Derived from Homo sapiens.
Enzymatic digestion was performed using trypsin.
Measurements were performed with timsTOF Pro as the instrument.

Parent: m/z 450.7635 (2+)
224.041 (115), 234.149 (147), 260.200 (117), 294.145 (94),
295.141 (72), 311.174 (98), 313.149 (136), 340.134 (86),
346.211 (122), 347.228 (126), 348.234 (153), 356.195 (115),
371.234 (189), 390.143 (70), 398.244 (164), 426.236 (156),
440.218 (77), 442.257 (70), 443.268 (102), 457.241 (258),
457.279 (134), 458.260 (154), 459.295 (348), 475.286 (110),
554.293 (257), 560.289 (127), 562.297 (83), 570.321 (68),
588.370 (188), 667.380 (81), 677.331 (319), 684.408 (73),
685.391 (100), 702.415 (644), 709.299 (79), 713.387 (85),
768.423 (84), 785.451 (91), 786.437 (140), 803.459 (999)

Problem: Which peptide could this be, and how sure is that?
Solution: PTNIQLSK
Confidence in the match: 0.99
Next best: none

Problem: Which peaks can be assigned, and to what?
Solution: 295.14: b3-H2O, 313.15: b3, 347.23: y3, 356.20: int(NIQ), 426.24: b4, 457.24: int(TNIQ), 457.28: y4-H2O, 458.26: y4-NH3, 475.29: y4, 554.29: b5, 588.37: y5, 667.38: b6, 684.41: y6-H2O, 685.39: y6-NH3, 702.42: y6, 785.45: y7-H2O, 786.44: y7-NH3, 803.46: y7